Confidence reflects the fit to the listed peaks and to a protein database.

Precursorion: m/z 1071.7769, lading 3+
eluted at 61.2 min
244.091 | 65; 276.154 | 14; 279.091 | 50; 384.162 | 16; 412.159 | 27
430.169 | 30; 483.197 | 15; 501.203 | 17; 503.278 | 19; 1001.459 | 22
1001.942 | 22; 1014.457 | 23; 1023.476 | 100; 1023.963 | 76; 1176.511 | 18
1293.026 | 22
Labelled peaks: 276.15 -> y2, 503.28 -> y4, 244.09 -> b2, 430.17 -> b3, 501.20 -> b4, 412.16 -> b3-18, 483.20 -> b4-18
Top hit: ENWAEYAMESNFDENDDETEKYNIEK (0.60)
Neutral mass: 3212.309 Da

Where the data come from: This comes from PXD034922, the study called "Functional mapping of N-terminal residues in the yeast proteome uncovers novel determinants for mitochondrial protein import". The material is from Saccharomyces cerevisiae. Sample details: strain: BY4741; material: cells; genotype: ARD1-protein A tagged; treatment: bait Ard1p (NatA); extract: IgG affinity purification of translating ribosomes (sel-TRAP). The sample was digested using trypsin. Acquisition: HCD on Q Exactive.